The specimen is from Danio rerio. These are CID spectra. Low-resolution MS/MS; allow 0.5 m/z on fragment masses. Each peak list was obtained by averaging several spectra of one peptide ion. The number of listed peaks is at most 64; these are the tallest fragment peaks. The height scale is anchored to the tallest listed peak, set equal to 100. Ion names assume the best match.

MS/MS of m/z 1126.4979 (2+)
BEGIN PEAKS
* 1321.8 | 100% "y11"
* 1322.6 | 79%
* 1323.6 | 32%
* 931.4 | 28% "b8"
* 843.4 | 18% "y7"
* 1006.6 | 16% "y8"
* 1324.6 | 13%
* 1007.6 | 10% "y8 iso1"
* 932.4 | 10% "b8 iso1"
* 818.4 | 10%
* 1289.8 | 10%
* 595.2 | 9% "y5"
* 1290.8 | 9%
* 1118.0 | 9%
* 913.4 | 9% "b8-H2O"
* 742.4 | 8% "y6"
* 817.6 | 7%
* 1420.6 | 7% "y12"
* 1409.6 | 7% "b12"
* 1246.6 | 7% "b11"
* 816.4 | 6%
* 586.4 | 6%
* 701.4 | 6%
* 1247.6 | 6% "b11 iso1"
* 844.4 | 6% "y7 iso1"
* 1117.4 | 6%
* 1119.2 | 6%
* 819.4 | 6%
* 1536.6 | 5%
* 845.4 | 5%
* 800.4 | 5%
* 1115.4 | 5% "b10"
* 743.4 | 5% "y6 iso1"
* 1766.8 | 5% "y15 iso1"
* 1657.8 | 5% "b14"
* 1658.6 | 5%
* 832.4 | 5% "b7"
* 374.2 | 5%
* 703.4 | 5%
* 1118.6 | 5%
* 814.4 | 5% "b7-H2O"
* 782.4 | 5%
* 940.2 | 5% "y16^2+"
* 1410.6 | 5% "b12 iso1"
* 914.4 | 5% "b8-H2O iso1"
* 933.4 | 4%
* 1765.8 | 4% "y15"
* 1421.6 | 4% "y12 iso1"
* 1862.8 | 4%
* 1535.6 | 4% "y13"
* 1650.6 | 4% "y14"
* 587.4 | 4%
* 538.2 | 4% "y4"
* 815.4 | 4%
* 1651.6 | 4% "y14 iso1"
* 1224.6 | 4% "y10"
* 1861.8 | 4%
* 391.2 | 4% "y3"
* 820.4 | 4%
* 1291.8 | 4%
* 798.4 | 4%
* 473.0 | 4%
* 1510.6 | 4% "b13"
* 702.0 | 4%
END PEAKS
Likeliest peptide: MEIIDDDVPSMYTFGFTDR
Estimated probability: 0.99
Runners-up: none
Modifications: none; Elemental formula: C99H146N22O34S2; Calculated monoisotopic mass: 2250.9813 Da; Share of listed intensity explained: 53%; Backbone bonds with an ion: 14 of 18